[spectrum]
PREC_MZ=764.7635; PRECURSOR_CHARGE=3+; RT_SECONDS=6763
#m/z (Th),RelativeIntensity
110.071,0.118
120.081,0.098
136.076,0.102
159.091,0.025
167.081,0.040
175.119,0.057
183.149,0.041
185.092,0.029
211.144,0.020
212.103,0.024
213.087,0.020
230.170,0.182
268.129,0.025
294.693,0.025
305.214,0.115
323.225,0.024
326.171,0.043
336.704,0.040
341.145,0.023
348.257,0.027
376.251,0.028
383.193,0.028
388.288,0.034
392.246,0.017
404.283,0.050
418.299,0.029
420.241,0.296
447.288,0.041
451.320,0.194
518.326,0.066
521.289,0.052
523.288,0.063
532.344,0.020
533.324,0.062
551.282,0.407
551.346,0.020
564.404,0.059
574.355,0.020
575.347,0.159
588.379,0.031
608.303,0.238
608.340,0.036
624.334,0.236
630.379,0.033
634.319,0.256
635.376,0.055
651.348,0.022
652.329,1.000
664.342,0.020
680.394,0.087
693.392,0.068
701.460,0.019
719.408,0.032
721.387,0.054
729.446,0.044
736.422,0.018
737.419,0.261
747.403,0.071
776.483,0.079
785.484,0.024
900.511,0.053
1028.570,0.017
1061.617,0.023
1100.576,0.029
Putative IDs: {"(+304.21)-AAAGPLDMSLPSTPDIK(+304.21)": "highly likely, 90%"}
Precursor error: -0.2 ppm
Share of listed intensity explained: 16%
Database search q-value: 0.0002
Organism: Homo sapiens
Stretches of unproven order: P5-L6, M8-L10, P11-T13, P14-D15
Labelled peaks:
mz,ion
451.32,y1
564.40,y2
776.48,y4
1061.62,y7
376.25,b1
447.29,b2
518.33,b3
575.35,b4
785.48,b6
900.51,b7
1100.58,b9-H2O
348.26,a1
305.21,cleaved tag

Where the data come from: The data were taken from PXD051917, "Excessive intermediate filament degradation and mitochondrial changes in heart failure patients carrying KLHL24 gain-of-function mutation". Species: Homo sapiens. Cleavage enzyme: trypsin. The mass spectrometer used was Orbitrap Exploris 480, with HCD as the fragmentation method.